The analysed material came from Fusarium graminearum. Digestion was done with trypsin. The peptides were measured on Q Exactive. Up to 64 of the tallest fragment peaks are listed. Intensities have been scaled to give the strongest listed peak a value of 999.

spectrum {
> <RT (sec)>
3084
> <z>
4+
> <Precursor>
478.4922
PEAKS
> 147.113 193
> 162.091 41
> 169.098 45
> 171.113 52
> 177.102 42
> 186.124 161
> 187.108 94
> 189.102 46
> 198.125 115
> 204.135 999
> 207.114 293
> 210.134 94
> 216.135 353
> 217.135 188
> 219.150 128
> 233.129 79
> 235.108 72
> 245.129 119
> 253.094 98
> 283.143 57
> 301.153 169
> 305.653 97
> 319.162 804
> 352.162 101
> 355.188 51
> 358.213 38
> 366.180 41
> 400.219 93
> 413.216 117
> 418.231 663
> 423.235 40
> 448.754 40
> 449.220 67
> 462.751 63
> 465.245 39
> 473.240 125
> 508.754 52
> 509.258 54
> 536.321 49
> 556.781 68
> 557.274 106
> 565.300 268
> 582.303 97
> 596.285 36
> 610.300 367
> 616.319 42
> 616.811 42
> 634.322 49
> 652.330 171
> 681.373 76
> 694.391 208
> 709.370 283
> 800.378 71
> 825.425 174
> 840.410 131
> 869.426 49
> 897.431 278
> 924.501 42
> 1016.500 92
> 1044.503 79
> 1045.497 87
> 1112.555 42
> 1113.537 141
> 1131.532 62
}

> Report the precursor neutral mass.
First m/z − 1.00728, then × 4: 1909.940 Da.

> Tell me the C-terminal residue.
K, lysine.

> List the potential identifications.
SKPFIDHVMGFSFVDGK
Match confidence: confident, 99%

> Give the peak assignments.
y1 at 147.113, y2-18 at 186.124, y2-17 at 187.108, b2-18 at 198.125, y2 at 204.135, internal FS-28 at 207.114, b2 at 216.135, internal PF-28 at 217.135, internal FS at 235.108, internal PF at 245.129, internal DH at 253.094, y3-18 at 301.153, y3 at 319.162, internal DHV at 352.162, internal PFI at 358.213, internal IDH at 366.180, y4-18 at 400.219, b7(2+) at 413.216, y4 at 418.231, b8(2+) at 462.751, internal IDHV at 465.245, internal PFID at 473.240, b10(2+) at 556.781, y5 at 565.300, internal PFIDH at 610.300, y6-18 at 634.322, y6 at 652.330, internal PFIDHV at 709.370, b7 at 825.425, b8 at 924.501, b10 at 1112.555

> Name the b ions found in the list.
b2, b7, b8 and b10.

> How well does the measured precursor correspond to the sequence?
The mass error is 0.0 ppm, as the calculated m/z is 478.4922.